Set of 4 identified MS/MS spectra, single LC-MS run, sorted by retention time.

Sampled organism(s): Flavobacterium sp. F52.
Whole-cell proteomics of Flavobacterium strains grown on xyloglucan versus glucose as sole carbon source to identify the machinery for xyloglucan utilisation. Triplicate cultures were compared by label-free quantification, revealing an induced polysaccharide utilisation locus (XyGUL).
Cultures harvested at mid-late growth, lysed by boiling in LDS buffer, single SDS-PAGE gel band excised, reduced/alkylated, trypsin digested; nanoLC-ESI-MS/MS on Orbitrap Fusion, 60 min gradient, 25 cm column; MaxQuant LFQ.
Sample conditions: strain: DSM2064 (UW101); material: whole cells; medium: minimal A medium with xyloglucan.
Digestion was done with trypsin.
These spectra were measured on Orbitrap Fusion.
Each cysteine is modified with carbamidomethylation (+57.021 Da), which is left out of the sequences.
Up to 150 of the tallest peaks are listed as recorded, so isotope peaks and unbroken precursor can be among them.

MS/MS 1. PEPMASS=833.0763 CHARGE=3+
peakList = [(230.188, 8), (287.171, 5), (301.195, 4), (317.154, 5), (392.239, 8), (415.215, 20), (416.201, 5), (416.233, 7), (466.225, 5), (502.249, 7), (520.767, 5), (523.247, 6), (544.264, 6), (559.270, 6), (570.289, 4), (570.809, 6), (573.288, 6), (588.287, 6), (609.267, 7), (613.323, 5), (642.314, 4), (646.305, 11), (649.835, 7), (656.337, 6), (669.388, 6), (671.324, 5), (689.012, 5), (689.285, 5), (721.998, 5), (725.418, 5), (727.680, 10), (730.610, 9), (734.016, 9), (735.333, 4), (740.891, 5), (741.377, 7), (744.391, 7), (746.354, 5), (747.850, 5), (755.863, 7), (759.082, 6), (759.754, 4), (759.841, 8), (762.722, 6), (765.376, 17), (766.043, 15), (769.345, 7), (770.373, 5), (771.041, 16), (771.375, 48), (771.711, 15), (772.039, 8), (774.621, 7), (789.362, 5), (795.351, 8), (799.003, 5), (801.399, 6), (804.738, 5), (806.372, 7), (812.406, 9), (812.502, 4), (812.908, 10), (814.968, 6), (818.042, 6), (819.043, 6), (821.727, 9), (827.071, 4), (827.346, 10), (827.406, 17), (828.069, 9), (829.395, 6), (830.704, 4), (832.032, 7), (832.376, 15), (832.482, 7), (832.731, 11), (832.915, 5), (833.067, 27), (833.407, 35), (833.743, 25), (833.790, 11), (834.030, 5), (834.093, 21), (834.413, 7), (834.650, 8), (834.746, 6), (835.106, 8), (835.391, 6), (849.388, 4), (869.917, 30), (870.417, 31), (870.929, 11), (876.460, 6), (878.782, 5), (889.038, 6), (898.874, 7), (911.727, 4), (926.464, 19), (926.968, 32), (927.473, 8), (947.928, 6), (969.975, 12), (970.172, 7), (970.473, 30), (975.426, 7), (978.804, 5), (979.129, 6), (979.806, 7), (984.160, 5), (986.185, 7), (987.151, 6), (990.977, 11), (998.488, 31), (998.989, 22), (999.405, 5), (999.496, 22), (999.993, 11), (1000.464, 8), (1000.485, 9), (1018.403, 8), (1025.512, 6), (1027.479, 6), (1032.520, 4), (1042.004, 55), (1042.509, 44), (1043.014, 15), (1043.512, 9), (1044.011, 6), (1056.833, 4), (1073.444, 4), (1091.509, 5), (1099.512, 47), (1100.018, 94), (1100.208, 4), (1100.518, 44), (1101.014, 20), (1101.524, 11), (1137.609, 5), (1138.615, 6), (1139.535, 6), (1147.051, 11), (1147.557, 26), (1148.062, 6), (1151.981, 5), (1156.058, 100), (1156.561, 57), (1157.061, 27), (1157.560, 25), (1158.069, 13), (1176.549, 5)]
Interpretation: SVLDSGSIDINEQDNQGNTILHK - fairly confident, 90%
Peak labels: 415.215 is b(4); 502.249 is b(5); 559.270 is b(6); 570.289 is y(10)(2+); 646.305 is b(7); 741.377 is b(8)-18; 755.863 is y(13)(2+); 771.041 is y(21)(3+); 812.406 is y(14)(2+); 812.908 is y(14)(2+) iso1; 827.071 is prec-18(3+); 827.406 is prec-17(3+); 869.917 is y(15)(2+); 870.417 is y(15)(2+) iso1; 926.464 is y(16)(2+); 926.968 is y(16)(2+) iso1; 927.473 is y(16)(2+) iso2; 969.975 is y(17)(2+); 998.488 is y(18)(2+); 998.989 is y(18)(2+) iso1; 999.496 is y(18)(2+) iso2; 999.993 is y(18)(2+) iso3; 1042.004 is y(19)(2+); 1042.509 is y(19)(2+) iso1; 1043.014 is y(19)(2+) iso2; 1043.512 is y(19)(2+) iso3; 1099.512 is y(20)(2+); 1100.018 is y(20)(2+) iso1; 1100.518 is y(20)(2+) iso2; 1101.014 is y(20)(2+) iso3; 1147.051 is y(21)-18(2+); 1147.557 is y(21)-18(2+) iso1; 1148.062 is y(21)-18(2+) iso2; 1156.058 is y(21)(2+); 1156.561 is y(21)(2+) iso1; 1157.061 is y(21)(2+) iso2; 1157.560 is y(21)(2+) iso3

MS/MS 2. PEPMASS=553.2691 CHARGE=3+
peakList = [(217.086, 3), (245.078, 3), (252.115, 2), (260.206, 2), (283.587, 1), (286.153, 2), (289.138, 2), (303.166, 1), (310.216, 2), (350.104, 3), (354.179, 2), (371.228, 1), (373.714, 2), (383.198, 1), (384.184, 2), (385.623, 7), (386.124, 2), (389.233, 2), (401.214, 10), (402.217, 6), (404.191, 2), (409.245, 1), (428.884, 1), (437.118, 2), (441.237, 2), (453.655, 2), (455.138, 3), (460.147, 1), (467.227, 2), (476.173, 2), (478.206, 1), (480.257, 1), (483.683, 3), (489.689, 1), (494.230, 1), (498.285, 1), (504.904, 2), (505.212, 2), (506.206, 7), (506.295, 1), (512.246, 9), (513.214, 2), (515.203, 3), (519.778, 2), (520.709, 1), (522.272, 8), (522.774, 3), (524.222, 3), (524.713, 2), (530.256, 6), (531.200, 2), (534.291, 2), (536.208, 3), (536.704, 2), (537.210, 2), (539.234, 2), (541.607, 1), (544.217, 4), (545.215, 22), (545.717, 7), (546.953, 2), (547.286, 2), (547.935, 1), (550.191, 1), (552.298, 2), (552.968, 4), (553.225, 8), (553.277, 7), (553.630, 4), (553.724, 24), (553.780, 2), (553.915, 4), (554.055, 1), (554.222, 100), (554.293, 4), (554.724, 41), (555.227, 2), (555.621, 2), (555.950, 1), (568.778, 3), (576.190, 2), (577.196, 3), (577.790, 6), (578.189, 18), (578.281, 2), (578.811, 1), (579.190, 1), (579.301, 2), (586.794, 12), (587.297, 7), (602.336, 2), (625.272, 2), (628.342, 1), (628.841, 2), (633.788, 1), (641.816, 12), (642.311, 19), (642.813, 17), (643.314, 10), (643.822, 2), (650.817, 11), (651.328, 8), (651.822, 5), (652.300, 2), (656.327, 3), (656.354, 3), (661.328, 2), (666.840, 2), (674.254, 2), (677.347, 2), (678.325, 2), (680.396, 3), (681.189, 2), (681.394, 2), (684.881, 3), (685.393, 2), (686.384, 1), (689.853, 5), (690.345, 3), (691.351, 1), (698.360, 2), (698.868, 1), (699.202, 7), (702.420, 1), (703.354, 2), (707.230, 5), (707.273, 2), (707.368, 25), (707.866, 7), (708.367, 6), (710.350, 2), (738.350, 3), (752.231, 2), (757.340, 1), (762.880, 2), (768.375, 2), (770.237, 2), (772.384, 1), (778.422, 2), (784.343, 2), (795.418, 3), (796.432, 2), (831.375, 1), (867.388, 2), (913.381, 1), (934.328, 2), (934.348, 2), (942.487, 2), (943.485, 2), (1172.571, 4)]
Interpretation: DELQETFDKYELK - confident, 99%
Peak labels: 217.086 is a(2); 245.078 is b(2); 371.228 is y(3)-18; 389.233 is y(3); 522.272 is y(8)(2+); 522.774 is y(8)(2+) iso1; 534.291 is y(4)-18; 577.790 is y(9)-18(2+); 578.281 is y(9)-17(2+); 586.794 is y(9)(2+); 587.297 is y(9)(2+) iso1; 641.816 is y(10)-18(2+); 642.311 is y(10)-17(2+); 642.813 is y(10)-17(2+) iso1; 643.314 is y(10)-17(2+) iso2; 650.817 is y(10)(2+); 680.396 is y(5); 681.394 is y(5) iso1; 698.360 is y(11)-18(2+); 698.868 is y(11)-18(2+) iso1; 707.368 is y(11)(2+); 707.866 is y(11)(2+) iso1; 708.367 is y(11)(2+) iso2; 762.880 is y(12)-18(2+); 795.418 is y(6); 942.487 is y(7); 943.485 is y(7) iso1; 1172.571 is y(9)

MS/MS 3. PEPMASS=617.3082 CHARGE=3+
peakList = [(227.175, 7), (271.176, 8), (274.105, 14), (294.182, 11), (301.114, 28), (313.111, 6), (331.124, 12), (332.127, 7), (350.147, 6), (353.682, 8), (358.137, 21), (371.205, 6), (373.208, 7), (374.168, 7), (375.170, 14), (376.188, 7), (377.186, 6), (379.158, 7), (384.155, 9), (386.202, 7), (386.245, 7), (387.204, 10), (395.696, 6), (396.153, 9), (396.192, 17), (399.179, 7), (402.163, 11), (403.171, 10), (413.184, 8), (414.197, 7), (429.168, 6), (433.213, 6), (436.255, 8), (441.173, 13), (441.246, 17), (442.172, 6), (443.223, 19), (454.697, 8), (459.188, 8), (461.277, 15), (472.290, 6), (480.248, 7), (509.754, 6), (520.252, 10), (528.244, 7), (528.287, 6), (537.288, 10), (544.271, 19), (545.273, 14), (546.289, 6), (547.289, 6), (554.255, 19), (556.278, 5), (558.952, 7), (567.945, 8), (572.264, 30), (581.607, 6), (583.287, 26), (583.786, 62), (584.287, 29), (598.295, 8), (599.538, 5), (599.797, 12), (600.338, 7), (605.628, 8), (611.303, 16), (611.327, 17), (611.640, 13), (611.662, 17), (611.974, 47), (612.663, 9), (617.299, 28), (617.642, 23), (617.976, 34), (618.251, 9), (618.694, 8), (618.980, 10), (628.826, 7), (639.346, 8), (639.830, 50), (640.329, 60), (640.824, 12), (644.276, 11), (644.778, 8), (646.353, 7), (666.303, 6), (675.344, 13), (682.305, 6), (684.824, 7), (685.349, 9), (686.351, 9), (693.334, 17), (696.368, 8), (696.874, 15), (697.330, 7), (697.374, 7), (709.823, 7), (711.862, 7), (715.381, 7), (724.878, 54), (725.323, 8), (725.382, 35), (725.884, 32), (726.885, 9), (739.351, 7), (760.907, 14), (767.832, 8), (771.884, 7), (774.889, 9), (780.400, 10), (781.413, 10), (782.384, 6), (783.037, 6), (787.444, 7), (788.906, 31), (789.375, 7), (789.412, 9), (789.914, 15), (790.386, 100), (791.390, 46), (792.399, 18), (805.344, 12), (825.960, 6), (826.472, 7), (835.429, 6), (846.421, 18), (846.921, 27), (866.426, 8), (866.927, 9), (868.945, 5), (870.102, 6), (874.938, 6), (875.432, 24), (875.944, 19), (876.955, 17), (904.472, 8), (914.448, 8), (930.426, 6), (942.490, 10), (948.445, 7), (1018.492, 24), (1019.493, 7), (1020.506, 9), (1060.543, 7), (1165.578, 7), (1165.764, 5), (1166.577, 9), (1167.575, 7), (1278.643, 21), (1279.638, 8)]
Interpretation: TGDGAGILFDIPHDFFK - confident, 99%
Peak labels: 274.105 is b(3); 294.182 is y(2); 301.114 is int(GDGA); 313.111 is b(4)-18; 331.124 is b(4); 350.147 is int(PHD); 374.168 is a(5); 376.188 is int(LFD); 384.155 is b(5)-18; 395.696 is y(6)(2+); 402.163 is b(5); 441.173 is b(6)-18; 441.246 is y(3); 459.188 is b(6); 509.754 is y(8)(2+); 544.271 is a(7); 545.273 is a(7) iso1; 554.255 is b(7)-18; 556.278 is y(4); 572.264 is b(7); 583.287 is y(9)(2+); 611.303 is prec-18(3+); 611.640 is prec-18(3+) iso1; 639.830 is y(10)(2+); 640.329 is y(10)(2+) iso1; 685.349 is b(8); 693.334 is y(5); 696.368 is y(11)(2+); 724.878 is y(12)(2+); 725.382 is y(12)(2+) iso1; 725.884 is y(12)(2+) iso2; 780.400 is y(14)-17(2+); 788.906 is y(14)(2+); 789.412 is y(14)(2+) iso1; 789.914 is y(14)(2+) iso2; 790.386 is y(6); 791.390 is y(6) iso1; 792.399 is y(6) iso2; 846.421 is y(15)(2+); 846.921 is y(15)(2+) iso1; 866.426 is y(16)-17(2+); 866.927 is y(16)-17(2+) iso1; 874.938 is y(16)(2+); 1018.492 is y(8); 1019.493 is y(8) iso1; 1060.543 is b(11); 1165.578 is y(9); 1166.577 is y(9) iso1; 1167.575 is y(9) iso2; 1278.643 is y(10); 1279.638 is y(10) iso1

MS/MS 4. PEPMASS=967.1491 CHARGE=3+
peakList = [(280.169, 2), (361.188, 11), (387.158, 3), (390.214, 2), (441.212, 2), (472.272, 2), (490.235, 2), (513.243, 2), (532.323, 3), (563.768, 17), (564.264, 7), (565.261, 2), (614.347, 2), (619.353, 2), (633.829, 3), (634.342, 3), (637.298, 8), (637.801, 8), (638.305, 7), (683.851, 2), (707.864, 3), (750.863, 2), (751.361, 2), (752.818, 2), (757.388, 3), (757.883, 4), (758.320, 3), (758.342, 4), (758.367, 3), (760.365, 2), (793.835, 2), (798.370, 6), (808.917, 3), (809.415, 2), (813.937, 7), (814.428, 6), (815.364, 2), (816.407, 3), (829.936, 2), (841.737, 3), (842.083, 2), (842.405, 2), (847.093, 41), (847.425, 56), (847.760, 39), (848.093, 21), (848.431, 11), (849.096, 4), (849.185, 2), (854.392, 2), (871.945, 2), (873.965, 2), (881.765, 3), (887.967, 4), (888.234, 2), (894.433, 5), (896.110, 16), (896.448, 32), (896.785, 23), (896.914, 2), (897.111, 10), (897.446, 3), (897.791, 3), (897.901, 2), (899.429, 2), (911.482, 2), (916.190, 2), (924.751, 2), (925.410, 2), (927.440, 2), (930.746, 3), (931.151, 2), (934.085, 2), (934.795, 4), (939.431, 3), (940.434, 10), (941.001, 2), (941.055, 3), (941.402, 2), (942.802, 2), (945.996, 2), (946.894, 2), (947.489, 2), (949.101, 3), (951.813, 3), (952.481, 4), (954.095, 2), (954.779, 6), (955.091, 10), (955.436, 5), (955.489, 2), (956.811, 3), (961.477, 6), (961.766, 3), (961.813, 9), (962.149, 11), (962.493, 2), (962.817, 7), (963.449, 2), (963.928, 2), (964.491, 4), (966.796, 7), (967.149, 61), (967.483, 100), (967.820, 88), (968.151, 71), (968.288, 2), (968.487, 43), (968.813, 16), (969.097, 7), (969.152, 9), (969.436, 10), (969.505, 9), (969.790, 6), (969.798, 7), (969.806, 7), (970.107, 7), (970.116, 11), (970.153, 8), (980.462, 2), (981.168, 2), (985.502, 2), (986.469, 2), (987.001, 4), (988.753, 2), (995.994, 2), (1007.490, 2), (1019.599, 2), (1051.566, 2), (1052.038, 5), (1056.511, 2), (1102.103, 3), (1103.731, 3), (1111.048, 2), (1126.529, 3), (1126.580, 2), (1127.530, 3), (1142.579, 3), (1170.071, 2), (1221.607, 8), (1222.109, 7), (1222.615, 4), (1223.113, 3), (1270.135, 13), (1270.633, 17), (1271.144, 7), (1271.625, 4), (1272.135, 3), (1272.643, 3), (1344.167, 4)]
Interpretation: VNFPPQDIIFDLNIFPVATGMEEHR - fairly confident, 90%
Peak labels: 361.188 is b(3); 441.212 is y(3); 563.768 is y(10)(2+); 637.298 is y(11)(2+); 637.801 is y(11)(2+) iso1; 638.305 is y(11)(2+) iso2; 750.863 is y(13)(2+); 751.361 is y(13)(2+) iso1; 758.320 is y(6); 798.370 is b(7); 847.093 is y(22)(3+); 847.425 is y(22)(3+) iso1; 847.760 is y(22)(3+) iso2; 848.093 is y(22)(3+) iso3; 894.433 is b(8)-17; 896.110 is y(23)(3+); 896.448 is y(23)(3+) iso1; 896.785 is y(23)(3+) iso2; 897.111 is y(23)(3+) iso3; 961.477 is prec-17(3+); 961.813 is prec-17(3+) iso1; 962.149 is prec-17(3+) iso2; 967.149 is prec(3+); 967.483 is prec(3+) iso1; 967.820 is prec(3+) iso2; 968.151 is prec(3+) iso3; 986.469 is y(17)-17(2+); 1126.529 is y(10); 1127.530 is y(10) iso1; 1221.607 is y(21)(2+); 1222.109 is y(21)(2+) iso1; 1222.615 is y(21)(2+) iso2; 1223.113 is y(21)(2+) iso3; 1270.135 is y(22)(2+); 1270.633 is y(22)(2+) iso1; 1271.144 is y(22)(2+) iso2